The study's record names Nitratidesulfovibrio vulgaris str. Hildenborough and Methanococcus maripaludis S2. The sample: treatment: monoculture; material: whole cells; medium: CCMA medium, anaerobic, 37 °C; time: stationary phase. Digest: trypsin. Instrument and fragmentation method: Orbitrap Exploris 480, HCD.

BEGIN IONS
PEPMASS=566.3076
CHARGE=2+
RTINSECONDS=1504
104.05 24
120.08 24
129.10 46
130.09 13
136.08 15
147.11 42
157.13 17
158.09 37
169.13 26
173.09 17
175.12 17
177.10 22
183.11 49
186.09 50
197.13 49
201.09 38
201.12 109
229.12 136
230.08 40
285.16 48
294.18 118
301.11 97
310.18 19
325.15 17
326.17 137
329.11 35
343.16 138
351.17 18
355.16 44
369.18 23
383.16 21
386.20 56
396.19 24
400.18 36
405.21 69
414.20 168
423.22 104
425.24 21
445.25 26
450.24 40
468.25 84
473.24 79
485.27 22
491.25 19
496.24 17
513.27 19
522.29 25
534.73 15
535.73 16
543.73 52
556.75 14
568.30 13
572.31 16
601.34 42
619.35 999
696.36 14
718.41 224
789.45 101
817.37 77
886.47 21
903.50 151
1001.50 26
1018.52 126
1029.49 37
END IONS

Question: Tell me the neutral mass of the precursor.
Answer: Subtract 1.00728 from the m/z and multiply the result by 2: 1130.601 Da.

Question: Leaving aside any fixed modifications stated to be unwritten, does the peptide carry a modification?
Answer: No reportable modification.

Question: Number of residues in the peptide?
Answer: Its length is 10 residues.

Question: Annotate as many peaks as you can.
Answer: 147.11: y1, 294.18: y2, 423.22: y3, 522.29: y4, 619.35: y5, 310.18: y5^2, 718.41: y6, 789.45: y7, 903.50: y8, 1018.52: y9, 229.12: b2, 343.16: b3, 414.20: b4, 513.27: b5, 129.10: y1-H2O, 130.09: y1-NH3, 405.21: y3-H2O, 601.34: y5-H2O, 886.47: y8-NH3, 1001.50: y9-NH3, 325.15: b3-H2O, 396.19: b4-H2O, 496.24: b5-NH3, 201.12: a2, 386.20: a4, 485.27: a5, 158.09: internal-NA-CO, 169.13: internal-VP-CO, 186.09: internal-NA, 197.13: internal-VP, 230.08: internal-DN, 285.16: internal-NAV, 301.11: internal-DNA, 326.17: internal-PVE, 400.18: internal-DNAV, 425.24: internal-VPVE, 473.24: internal-PVEF, 120.08: F immonium

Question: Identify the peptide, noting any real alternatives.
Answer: LDNAVPVEFK
Confidence: firm
Could also be: n/a